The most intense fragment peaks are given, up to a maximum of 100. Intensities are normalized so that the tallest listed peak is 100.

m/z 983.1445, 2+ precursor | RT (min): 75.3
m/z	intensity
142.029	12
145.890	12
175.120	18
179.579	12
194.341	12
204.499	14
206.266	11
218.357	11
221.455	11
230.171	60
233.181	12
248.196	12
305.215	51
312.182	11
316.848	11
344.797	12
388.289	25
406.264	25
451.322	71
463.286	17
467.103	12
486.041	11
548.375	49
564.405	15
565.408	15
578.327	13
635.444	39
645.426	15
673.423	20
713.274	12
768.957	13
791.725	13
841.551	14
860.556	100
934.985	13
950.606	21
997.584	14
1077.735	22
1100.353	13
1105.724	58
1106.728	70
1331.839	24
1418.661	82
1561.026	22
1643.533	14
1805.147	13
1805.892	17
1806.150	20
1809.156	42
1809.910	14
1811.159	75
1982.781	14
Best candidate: [TMTpro]-TGPIK[TMTpro]PQAIK[TMTpro]
ID confidence: 99%
Other possibilities: none
PTMs: a TMTpro tag on the N-terminus, a TMTpro tag on K5 and a TMTpro tag on K10; Formula: C72[13C]21H160N16[15N]6O22; Mass error: +7.1 ppm; Intensity explained: 38%; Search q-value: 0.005; Organism: Mus musculus
Interpreted peaks: 305.215: whole tag | 406.264: b1 | 451.322: y1 | 463.286: b2 | 564.405: y2 | 635.444: y3 | 645.426: a4 | 673.423: b4 | 860.556: y5 | 1077.735: a5 | 1105.724: b5 | 1106.728: b5 13C

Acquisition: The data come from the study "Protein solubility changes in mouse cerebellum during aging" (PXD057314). Sample source (organism): Mus musculus. The sample: run type: fraction series; material: cerebellum; fraction: 30. Digestion was done with trypsin. Spectra were acquired by HCD fragmentation; the instrument was Orbitrap Exploris 480.